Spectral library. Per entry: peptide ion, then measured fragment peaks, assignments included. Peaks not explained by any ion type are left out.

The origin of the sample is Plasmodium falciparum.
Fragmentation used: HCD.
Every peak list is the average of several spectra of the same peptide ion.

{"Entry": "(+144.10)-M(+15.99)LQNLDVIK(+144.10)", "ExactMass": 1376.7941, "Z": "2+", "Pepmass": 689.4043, "mz_values": [145.109,228.134,291.215,292.145,404.300,469.290,503.368,533.287,583.333,618.395,647.330,657.406,680.402,680.890,696.419,731.479,760.417,811.446,845.523,875.441,910.513,956.553,973.581,974.502,1086.667], "intensity_values": [19.09,2.56,69.34,12.47,32.15,9.97,32.08,4.88,11.79,15.80,5.70,100.00,2.78,5.58,5.46,7.48,3.11,19.23,13.89,9.74,7.41,5.34,5.30,3.57,8.00], "annotation": ["tag ion","internal-NL","y1","b1","y2","b3-CH4SO","y3","b3","b4-CH4SO","y4","b4","p-CH4SO 2+","p-H2O 2+","p-NH3 2+","b5-CH4SO","y5","b5","b6-CH4SO","y6","b6","b7-CH4SO","y7-NH3","y7","b7","y8"]}
Certainty: 99%

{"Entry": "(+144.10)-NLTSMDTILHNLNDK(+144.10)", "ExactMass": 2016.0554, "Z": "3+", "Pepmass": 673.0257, "mz_values": [110.072,145.108,187.145,200.140,215.139,228.135,251.150,252.110,259.152,291.215,365.194,372.237,406.242,434.228,442.740,455.275,473.284,499.283,520.286,542.307,560.319,606.349,633.370,635.838,667.354,691.360,692.856,730.386,747.413,806.385,884.473,889.423,907.433,997.557,1002.506,1020.516,1133.602], "intensity_values": [49.90,30.49,4.37,7.20,4.04,8.06,8.99,8.91,13.72,100.00,5.26,8.23,9.19,5.69,18.41,9.27,7.40,7.59,23.72,8.69,14.88,6.60,27.12,5.74,12.24,3.94,8.38,8.36,39.58,25.34,19.98,17.69,17.25,7.11,7.04,6.14,6.05], "annotation": ["imm H","tag ion","internal-LT-CO","internal-NL-CO","internal-LT","internal-NL","internal-LH","internal-HN","b1","y1","internal-LHN","b2","y2","y6-NH3 2+","y6 2+","b3-H2O","b3","y7 2+","y3","b4-H2O","b4","y9 2+","y4","b10 2+","p-NH3 3+","b5","b11 2+","y5-NH3","y5","b6","y6","b7-H2O","b7","y7","b8-H2O","b8","b9"]}
Certainty: 99%

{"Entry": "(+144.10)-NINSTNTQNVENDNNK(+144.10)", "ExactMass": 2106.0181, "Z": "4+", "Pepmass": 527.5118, "mz_values": [145.108,259.154,291.216,372.237,388.233,405.260,486.282,502.273,519.301,555.301,573.310,656.350,674.360,748.369,788.400], "intensity_values": [53.00,46.79,100.00,34.22,25.63,63.50,50.72,29.35,37.59,41.75,25.91,27.09,32.30,30.32,30.36], "annotation": ["tag ion","b1","y1","b2","y2-NH3","y2","b3","y3-NH3","y3","b4-H2O","b4","b5-H2O","b5","y5","b6"]}
Certainty: 99%

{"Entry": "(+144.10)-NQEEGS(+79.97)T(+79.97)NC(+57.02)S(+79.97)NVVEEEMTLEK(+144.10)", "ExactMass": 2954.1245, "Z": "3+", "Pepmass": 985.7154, "mz_values": [145.109,229.118,241.082,259.092,259.152,291.214,387.211,402.246,420.257,516.253,533.341,616.378,617.304,634.388,645.295,684.306,702.317,747.419,765.429,771.339,876.461,894.472,1005.503,1023.513,1066.392,1152.562], "intensity_values": [10.71,6.02,24.66,7.85,6.63,90.33,10.72,66.60,72.75,65.04,77.98,7.58,5.53,100.00,99.17,9.03,64.84,5.83,52.05,13.11,7.70,24.87,5.35,18.90,6.68,6.85], "annotation": ["tag ion","internal-VE","internal-EE-H2O","internal-EE","b1","y1","b2","y2-H2O","y2","b3","y3","y4-H2O","a4","y4","b4","b5-H2O","b5","y5-H2O","y5","b6-H3PO4","y6-H2O","y6","y7-H2O","y7","b8-H3PO4","y8"]}
Certainty: 99%

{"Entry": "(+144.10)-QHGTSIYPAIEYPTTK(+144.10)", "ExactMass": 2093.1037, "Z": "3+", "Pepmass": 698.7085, "mz_values": [110.072,136.076,141.102,145.109,169.098,243.134,273.168,282.182,284.652,291.215,319.163,374.253,375.706,384.711,392.264,410.227,411.226,466.242,475.301,493.312,505.764,514.769,550.288,568.297,572.353,574.286,590.364,637.319,740.418,750.403,753.428,768.413,864.462,882.472,903.481,913.466,931.478,995.557,1099.568,1163.650], "intensity_values": [17.03,38.70,9.30,17.55,22.78,5.65,4.69,9.89,2.57,42.68,7.52,2.89,7.46,8.46,28.42,5.25,10.38,16.98,5.90,21.57,1.73,11.33,20.69,3.92,7.83,5.12,100.00,26.07,6.15,27.83,23.62,18.21,5.12,10.82,6.20,1.90,29.98,4.50,5.92,2.85], "annotation": ["imm H","imm Y","internal-PA-CO","tag ion","internal-PA","internal-IE","b1","internal-PAI","b4 2+","y1","b5-H2O 2+","y2-H2O","b6-H2O 2+","b6 2+","y2","b2","internal-PAIE","b7 2+","y3-H2O","y3","b8-H2O 2+","b8 2+","b9 2+","b4","y4-H2O","internal-PAIEY","y4","b5-H2O","a6","b6-H2O","y5","b6","y6-H2O","y6","a7","b7-H2O","b7","y7","b9","y9"]}
Certainty: 99%

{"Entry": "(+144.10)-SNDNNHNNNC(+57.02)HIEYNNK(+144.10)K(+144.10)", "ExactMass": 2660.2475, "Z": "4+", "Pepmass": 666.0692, "mz_values": [110.071,136.075,145.108,201.097,229.094,230.077,252.108,291.216,339.230,346.184,413.681,461.213,470.701,477.784,527.722,528.221,542.305,563.412,575.254,598.849,661.558,661.814,662.065,662.314,677.456,689.300,747.395,791.495,861.431,954.560,1083.600], "intensity_values": [100.00,9.41,13.12,5.74,19.30,5.29,8.69,25.71,7.21,5.16,9.40,23.11,7.86,11.70,6.37,7.80,16.52,8.34,11.79,15.28,13.15,31.13,34.13,49.10,7.33,24.77,8.56,6.80,7.43,7.63,11.19], "annotation": ["imm H","imm Y","tag ion","internal-NN-CO","internal-NN","internal-ND","internal-NH","y1","y3 2+","b2","b6 2+","b3","b7 2+","y5 2+","b8 2+","b8 2+ iso1","y6 2+","y2","b4","y7 2+","p-H2O 4+","p-NH3 4+","p-NH3 4+ iso1","p-NH3 4+ iso2","y3","b5","y9 2+","y4","y11 2+","y5","y6"]}
Certainty: 99%